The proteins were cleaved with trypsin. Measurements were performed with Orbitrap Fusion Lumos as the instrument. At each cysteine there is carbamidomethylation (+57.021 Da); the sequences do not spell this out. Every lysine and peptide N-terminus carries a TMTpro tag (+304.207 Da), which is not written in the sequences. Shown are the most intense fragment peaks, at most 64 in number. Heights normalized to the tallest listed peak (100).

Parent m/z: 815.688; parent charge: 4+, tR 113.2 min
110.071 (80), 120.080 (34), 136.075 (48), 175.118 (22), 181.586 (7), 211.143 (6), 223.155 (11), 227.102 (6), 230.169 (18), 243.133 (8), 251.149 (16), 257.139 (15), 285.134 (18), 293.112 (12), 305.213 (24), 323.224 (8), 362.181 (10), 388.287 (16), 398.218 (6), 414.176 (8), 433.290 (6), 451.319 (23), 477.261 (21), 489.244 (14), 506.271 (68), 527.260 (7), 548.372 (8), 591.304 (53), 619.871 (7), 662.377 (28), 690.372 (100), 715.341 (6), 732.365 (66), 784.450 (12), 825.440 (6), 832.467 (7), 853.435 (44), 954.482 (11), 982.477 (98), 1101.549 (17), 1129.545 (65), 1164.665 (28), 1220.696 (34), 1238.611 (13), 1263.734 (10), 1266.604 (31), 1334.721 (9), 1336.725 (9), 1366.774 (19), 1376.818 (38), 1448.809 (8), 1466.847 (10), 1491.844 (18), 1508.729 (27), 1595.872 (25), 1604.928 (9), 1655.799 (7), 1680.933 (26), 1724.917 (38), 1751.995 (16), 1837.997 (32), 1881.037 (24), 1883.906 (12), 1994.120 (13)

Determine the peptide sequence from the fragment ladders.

The precursor ion at m/z 815.688 carries charge 4+, so its neutral mass is 3258.723 Da.

y ladder, read from the C-terminal end, beginning with water plus a proton (19.018):
y1 175.118: +156.100 = R
y ion 506.271: +331.153 = unidentified residues
y ion 732.365: +226.094 = possibly E + P (order not shown)
y ion 1164.665: +432.300 = K(+304.21)
y ion 1263.734: +99.069 = V
y ion 1376.818: +113.084 = L/I
y ion 1491.844: +115.026 = D
y ion 1604.928: +113.084 = L/I
y ion 1751.995: +147.067 = F
y ion 1881.037: +129.042 = E
y ion 1994.120: +113.083 = L/I
Gap from the last y ion to MH+: 1265.61 = unidentified residues

b ladder (N-terminus first), start = proton (1.007):
b2 477.261: +476.254 = possibly D + G, after taking off the terminal +304.21 (order not shown)
b3 591.304: +114.043 = N
b4 690.372: +99.068 = V
b5 853.435: +163.063 = Y
b6 982.477: +129.042 = E
b7 1129.545: +147.068 = F
b8 1266.604: +137.059 = H
b10 1508.729: +242.125 = possibly E + L/I (order not shown)
b11 1655.799: +147.070 = F
b13 1883.906: +228.107 = possibly D + L/I, or E + V, or M + P (order not shown)

From these steps alone: {476.254}NVYEFHLEFLDLVK{226.094}{331.153}R. I and L are not distinguished.

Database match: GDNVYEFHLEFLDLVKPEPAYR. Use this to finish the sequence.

The gap of 476.254 is (tmtpro)-GD, calculated 476.256.
The gap of 226.094 is PE, calculated 226.095.
The gap of 331.153 is PAY, calculated 331.153.
Its calculated mass is 3258.721 Da, and the precursor gives 3258.723.

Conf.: secure
Explained peaks: 110.071 = imm. H, 120.080 = imm. F, 136.075 = imm. Y, 175.118 = y1, 223.155 = internal HL-CO, 227.102 = internal PE, 243.133 = internal LE, 251.149 = internal HL, 257.139 = internal FH-CO, 285.134 = internal FH, 293.112 = internal YE, 305.213 = intact tag, 398.218 = internal FHL, 414.176 = internal EFH, 477.261 = b2, 489.244 = y4-NH3, 506.271 = y4, 527.260 = internal EFHL, 591.304 = b3, 662.377 = a4, 690.372 = b4, 715.341 = y6-NH3, 732.365 = y6, 825.440 = a5, 853.435 = b5, 954.482 = a6, 982.477 = b6, 1101.549 = a7, 1129.545 = b7, 1164.665 = y7, 1238.611 = a8, 1263.734 = y8, 1266.604 = b8, 1376.818 = y9, 1491.844 = y10, 1508.729 = b10, 1604.928 = y11, 1655.799 = b11, 1751.995 = y12, 1881.037 = y13, 1883.906 = b13, 1994.120 = y14